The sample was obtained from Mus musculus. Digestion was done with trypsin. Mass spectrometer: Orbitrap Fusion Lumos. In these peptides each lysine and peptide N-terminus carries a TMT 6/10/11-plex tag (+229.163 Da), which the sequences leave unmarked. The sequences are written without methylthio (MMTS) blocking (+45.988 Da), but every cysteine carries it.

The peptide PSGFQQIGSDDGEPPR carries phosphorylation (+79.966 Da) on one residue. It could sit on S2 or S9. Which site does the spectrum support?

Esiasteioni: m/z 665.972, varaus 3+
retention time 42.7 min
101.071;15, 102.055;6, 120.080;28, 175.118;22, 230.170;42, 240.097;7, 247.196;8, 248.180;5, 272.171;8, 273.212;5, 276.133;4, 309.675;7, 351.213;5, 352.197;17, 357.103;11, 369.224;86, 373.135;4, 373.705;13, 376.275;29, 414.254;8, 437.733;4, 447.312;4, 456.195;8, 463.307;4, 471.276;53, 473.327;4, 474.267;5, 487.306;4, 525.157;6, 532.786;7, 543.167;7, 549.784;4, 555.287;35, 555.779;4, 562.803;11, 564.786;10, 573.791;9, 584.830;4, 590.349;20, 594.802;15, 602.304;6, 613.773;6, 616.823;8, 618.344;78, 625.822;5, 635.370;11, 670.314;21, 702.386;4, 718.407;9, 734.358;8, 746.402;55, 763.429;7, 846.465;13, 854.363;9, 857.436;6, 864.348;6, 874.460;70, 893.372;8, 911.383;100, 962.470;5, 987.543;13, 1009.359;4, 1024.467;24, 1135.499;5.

Modification at S9 explains b4 at 618.344, b5 at 746.402 and b6 at 874.460; modification at S2 does not. Position of the modification: S9. Written out: PSGFQQIGS(ph)DDGEPPR.

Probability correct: 0.99
Peak identities:
ion	m/z
y1	175.12
y2	272.17
y3	369.22
y5	555.29
y6	670.31
y9	1009.36
b2	414.25
b3	471.28
b4	618.34
b5	746.40
b6	874.46
b7	987.54
y3-H2O	351.21
y3-NH3	352.20
y8-H3PO4	854.36
y9-H3PO4	911.38
y9-H3PO4^2+	456.20
y10-H3PO4	1024.47
b6-NH3	857.44
a4	590.35
a5	718.41
a6	846.47
FQ internal	276.13
immonium Q	101.07
immonium E	102.06
immonium F	120.08
tag ion	230.17